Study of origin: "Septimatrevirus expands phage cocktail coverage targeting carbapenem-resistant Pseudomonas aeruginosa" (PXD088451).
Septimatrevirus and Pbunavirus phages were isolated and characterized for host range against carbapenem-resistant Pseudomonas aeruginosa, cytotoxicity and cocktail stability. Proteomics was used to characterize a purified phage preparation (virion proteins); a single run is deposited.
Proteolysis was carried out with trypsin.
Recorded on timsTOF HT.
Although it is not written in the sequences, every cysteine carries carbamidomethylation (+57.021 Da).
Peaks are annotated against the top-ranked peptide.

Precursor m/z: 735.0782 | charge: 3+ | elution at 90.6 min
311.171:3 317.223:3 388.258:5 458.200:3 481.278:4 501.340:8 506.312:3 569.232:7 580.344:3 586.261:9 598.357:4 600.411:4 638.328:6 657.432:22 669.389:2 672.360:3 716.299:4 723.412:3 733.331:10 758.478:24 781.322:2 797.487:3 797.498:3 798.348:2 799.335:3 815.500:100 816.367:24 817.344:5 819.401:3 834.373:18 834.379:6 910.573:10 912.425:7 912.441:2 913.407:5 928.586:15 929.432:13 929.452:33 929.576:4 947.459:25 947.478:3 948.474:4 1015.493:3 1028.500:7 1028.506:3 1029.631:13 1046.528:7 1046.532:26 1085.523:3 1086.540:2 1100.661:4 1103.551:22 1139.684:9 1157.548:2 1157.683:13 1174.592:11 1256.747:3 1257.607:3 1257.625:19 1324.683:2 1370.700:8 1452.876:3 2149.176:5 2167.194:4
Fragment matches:
317.223,y3 +VAK
388.258,y4 +A
501.340,y5 +L
600.411,y6 +V
657.432,y7 +G
758.478,y8 +T
815.500,y9 +G
928.586,y10 +I
1029.631,y11 +T
1100.661,y12 +A
1157.683,y13 +G
1256.747,y14 +V
458.200,b4
586.261,b5 +Q
733.331,b6 +F
834.373,b7 +T
947.459,b8 +L
1046.528,b9 +V
1103.551,b10 +G
1174.592,b11 +A
797.487,y9-H2O
910.573,y10-H2O
506.312,y11-H2O^2
1139.684,y13-H2O
1452.876,y16-H2O
569.232,b5-NH3
716.299,b6-NH3
816.367,b7-H2O
817.344,b7-NH3
929.452,b8-H2O
1028.506,b9-H2O
1085.523,b10-H2O
1086.540,b10-NH3
1157.548,b11-NH3
1257.625,b12-H2O
1370.700,b13-H2O
Proposed peptides:
  QNTNQFTLVGATIGTGVLAVAK - 99%
Monoisotopic mass: 2202.2008 Da
Precursor error: +5.4 ppm
Intensity explained: 77%
Backbone bonds with an ion: 16 of 21
Protein: Uncharacterized protein (A0A6M4B9K2)
Protein positions: 136-157
Stretches of unproven order: Q1-N4, V20-K22